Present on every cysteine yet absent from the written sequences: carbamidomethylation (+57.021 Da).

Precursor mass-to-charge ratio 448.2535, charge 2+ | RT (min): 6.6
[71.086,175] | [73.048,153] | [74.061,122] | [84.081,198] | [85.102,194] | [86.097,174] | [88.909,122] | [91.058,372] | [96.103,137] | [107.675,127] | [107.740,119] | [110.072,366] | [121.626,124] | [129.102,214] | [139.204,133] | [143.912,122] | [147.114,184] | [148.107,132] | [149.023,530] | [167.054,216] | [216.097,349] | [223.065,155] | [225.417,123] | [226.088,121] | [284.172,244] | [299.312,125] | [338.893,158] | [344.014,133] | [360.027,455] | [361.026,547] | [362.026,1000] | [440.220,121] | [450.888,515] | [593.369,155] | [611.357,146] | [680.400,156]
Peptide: TNSPLVHK (95%)
Calculated monoisotopic mass: 894.4923 Da
Error: +0.1 ppm
Cleavages seen: 4 of 7
Source protein: NADH-ubiquinone oxidoreductase 78 kDa subunit, mitochondrial (ASPBRDRAFT_131030, A0A1L9UC52)
Residues: 106-113
Species: Aspergillus brasiliensis
Neutral mass: 894.492 Da
Order not fixed by the main ion series: T1-N2, P4-V6
Peaks accounted for:
- a1, 74.061
- imm K-17, 84.081
- imm L/I, 86.097
- imm H, 110.072
- y1-18, 129.102
- y1, 147.114
- b2, 216.097
- y2, 284.172
- y5, 593.369
- y6, 680.400

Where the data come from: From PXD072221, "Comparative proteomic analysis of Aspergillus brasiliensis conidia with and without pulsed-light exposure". Biological source: Aspergillus brasiliensis CBS 101740. Recorded for this sample: strain: CBS 101740; material: conidia; treatment: pulsed light; dose: 1.24 J/cm2. Digested with trypsin. Instrument for these spectra: Q Exactive HF.